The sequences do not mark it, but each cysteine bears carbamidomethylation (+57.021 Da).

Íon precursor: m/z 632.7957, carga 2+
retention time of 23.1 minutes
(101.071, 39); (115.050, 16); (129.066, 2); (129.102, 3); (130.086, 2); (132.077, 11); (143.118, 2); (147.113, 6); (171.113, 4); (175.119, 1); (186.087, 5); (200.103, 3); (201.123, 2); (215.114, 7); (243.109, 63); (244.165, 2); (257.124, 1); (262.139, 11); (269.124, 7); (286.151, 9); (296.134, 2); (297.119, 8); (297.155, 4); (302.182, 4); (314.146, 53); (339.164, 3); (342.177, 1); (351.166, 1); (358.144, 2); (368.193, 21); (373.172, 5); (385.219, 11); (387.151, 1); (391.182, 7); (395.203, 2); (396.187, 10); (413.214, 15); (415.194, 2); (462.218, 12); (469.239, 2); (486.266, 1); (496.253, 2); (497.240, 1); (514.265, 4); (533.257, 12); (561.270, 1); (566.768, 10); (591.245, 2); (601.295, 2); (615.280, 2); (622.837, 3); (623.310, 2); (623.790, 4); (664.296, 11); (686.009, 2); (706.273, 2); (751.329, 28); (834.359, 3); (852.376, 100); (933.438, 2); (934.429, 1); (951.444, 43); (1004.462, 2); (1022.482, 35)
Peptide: GGQAVTSMAAEDK [very high, 99%]
PTMs: none; Theoretical neutral mass: 1263.5765 Da; Precursor error: +0.3 ppm; Matched intensity: 88%; Neutral mass: 1263.577 Da
Fragment matches:
* 852.376 = y8
* 243.109 = b3
* 314.146 = b4
* 951.444 = y9
* 101.071 = imm. Q
* 1022.482 = y10
* 751.329 = y7
* 115.050 = b2
* 413.214 = b5
* 533.257 = y5
* 462.218 = y4
* 385.219 = a5
* 262.139 = y2
* 664.296 = y6
* 396.187 = b5-17
* 566.768 = y11-18(2+)
* 286.151 = a4
* 297.119 = b4-17
* 215.114 = a3
* 391.182 = y3
* 147.113 = y1
* 186.087 = internal GQ
* 373.172 = y3-18
* 623.790 = parent-18(2+)
* 171.113 = internal AV
* 514.265 = b6
* 129.102 = y1-18
* 834.359 = y8-18
* 200.103 = internal QA
* 201.123 = internal VT
* 933.438 = y9-18
* 496.253 = b6-18
* 296.134 = b4-18
* 143.118 = internal AV-28
* 395.203 = b5-18
* 130.086 = y1-17
* 1004.462 = y10-18
* 601.295 = b7
* 257.124 = internal GQA
* 497.240 = b6-17
* 387.151 = internal AAED
* 486.266 = a6

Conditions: The biological material was derived from Homo sapiens. Sample details: strain: U2OS; treatment: hydroxyurea; time: 2 h; extract: His10-SUMO-2 conjugate purification (denaturing). Digestion of the proteins employed trypsin. Fragmented by HCD.